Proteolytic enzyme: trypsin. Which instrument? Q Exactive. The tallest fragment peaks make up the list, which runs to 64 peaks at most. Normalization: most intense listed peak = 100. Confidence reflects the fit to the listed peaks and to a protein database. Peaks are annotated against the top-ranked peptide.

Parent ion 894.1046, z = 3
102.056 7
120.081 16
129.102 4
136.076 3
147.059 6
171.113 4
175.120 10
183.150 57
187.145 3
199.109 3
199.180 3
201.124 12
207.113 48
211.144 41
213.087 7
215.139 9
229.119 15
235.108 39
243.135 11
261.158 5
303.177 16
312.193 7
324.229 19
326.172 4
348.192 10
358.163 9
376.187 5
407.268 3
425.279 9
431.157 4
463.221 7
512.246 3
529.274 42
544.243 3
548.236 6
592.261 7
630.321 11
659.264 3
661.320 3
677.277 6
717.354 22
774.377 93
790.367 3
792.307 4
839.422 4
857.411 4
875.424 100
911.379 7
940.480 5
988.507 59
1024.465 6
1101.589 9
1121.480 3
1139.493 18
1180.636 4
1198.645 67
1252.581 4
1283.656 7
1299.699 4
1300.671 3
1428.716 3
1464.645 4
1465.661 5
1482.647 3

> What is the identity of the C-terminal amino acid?
Arginine [R].

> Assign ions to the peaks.
imm(E): 102.056
imm(F): 120.081
internal TP-CO: 171.113
y1: 175.120
internal PI-CO: 183.150
internal LT-CO: 187.145
internal TP: 199.109
internal LD-CO: 201.124
a2: 207.113
internal PI: 211.144
internal LT: 215.139
internal LD: 229.119
b2: 235.108
internal IE: 243.135
internal FL: 261.158
y3: 303.177
internal TPI: 312.193
internal PIL: 324.229
b3: 348.192
internal LDE: 358.163
internal FLD: 376.187
internal TPIL: 425.279
b4: 463.221
y5-NH3: 512.246
y5: 529.274
b5: 592.261
y6: 630.321
y7: 717.354
y8: 774.377
y9-H2O: 857.411
y9: 875.424
b8: 911.379
y10: 988.507
b9: 1024.465
y11: 1101.589
b10-H2O: 1121.480
b10: 1139.493
y12-H2O: 1180.636
y12: 1198.645
b11: 1252.581
y13: 1299.699
b13-H2O: 1464.645

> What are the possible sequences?
SFLDEN[Deamidated]GFLDIETPILTGSTPEGAR, probability 0.95

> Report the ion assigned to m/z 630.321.
The peak at m/z 630.321 is assigned to y6, which represents the last 6 residues (TPEGAR), charge 1+.